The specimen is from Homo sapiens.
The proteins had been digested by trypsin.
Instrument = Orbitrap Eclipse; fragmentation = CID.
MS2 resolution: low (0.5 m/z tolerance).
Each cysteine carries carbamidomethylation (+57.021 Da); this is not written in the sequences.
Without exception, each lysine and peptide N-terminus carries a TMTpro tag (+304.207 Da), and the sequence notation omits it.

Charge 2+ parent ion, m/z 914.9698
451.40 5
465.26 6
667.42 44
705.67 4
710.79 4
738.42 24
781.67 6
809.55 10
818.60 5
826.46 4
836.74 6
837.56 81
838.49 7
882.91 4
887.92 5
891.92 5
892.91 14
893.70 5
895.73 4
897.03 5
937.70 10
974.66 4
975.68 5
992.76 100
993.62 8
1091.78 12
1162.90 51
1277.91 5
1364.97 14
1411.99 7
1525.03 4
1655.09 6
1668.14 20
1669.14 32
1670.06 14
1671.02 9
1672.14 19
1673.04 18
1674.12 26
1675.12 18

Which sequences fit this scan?
CSDAVPGGLFGFAAR
How sure: firm

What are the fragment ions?
y10	992.76
b5	837.56
y12	1162.90
b3	667.42
b4	738.42
y14	1364.97
y11	1091.78
a5	809.55
y10 13C	993.62
b1	465.26
b14	1655.09
y7	781.67
y10-NH3	975.68
y13	1277.91
y9	895.73

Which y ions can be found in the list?
y7, y9, y10, y11, y12, y13 and y14.

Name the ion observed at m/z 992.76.
Ion y10 is the peak at m/z 992.76: the last 10 residues (PGGLFGFAAR), charge 1+.

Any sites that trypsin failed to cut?
No missed cleavages.

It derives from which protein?
Gem-associated protein 5 (GEMIN5, Q8TEQ6), residues 19 to 33.